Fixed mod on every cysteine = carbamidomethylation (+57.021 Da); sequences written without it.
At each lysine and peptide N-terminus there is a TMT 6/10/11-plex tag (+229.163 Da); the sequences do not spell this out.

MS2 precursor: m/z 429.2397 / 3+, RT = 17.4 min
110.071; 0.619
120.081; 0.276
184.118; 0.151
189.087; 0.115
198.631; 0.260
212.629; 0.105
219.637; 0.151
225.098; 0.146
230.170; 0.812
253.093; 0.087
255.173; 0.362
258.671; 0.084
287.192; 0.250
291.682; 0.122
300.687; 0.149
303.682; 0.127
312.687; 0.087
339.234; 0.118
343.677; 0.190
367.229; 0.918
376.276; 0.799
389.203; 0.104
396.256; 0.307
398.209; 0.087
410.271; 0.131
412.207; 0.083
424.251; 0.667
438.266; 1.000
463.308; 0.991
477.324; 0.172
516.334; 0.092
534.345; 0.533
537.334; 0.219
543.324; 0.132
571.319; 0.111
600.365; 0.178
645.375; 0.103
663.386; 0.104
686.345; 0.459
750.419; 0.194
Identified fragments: y1 = 376.28 | y2 = 463.31 | y3 = 600.37 | y3^2 = 300.69 | b1 = 287.19 | b2 = 424.25 | b2^2 = 212.63 | b3 = 571.32 | b4 = 686.35 | b4^2 = 343.68 | b5^2 = 412.21 | y3-18^2 = 291.68 | a2 = 396.26 | a3 = 543.32 | internal HS = 225.10 | internal DH = 253.09 | imm H = 110.07 | imm F = 120.08 | whole tag = 230.17
Proposed peptides:
#1 GHFDHSK: 0.99
Mods: only the fixed ones; Chemical formula: C52[13C]8H90N14[15N]2O15; Explained intensity: 56%; Bonds covered: 6 of 6; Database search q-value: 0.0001; Protein: Surfeit locus protein 1 (Surf1, P09925); Taxon: Mus musculus; Measured neutral mass: 1284.697 Da

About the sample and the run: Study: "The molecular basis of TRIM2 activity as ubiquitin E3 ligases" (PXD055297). Species in the dataset: Homo sapiens and Mus musculus. Sample details: method: TMT isobaric labelling, high pH reversed-phase fractionation, nanoLC-MS/MS DDA; fraction: fraction 11. For digestion, trypsin was used. These are HCD spectra.